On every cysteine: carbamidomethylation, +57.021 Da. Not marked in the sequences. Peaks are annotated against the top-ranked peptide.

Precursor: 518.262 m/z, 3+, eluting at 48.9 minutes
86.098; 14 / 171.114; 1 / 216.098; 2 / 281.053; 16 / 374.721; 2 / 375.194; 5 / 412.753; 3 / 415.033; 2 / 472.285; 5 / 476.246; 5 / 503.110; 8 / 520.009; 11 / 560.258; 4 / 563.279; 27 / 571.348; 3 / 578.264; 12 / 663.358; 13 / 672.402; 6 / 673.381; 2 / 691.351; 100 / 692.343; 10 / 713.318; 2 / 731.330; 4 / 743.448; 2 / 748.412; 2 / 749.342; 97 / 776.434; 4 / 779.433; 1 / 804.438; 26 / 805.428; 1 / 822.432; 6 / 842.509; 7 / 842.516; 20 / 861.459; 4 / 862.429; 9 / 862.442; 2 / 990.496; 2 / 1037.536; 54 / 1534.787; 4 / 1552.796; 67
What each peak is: immonium L/I = 86.098, IG internal = 171.114, y3 = 375.194, y4 = 476.246, b5-H2O = 560.258, y5 = 563.279, b5 = 578.264, a6 = 663.358, b6 = 691.351, y7-H2O = 731.330, y7 = 749.342, b7 = 804.438, b8 = 861.459, y8 = 862.429, b9 = 990.496
Candidates, best first: {"RNYGSLIGESTAER": 0.99}
Modifications: none
Monoisotopic mass: 1551.7641 Da
Share of listed intensity explained: 57%
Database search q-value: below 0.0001
Residues whose order the peaks leave open: R1-S5, A12-R14

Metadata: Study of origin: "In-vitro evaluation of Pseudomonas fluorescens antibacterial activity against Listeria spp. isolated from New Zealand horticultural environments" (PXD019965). Source organism: Pseudomonas fluorescens. The sample: material: cells; medium: BHI broth; time: 24 h growth; extract: whole-cell lysate, tryptic digest. Peptides were produced with trypsin as the protease. Tandem mass spectra were obtained on TripleTOF 6600.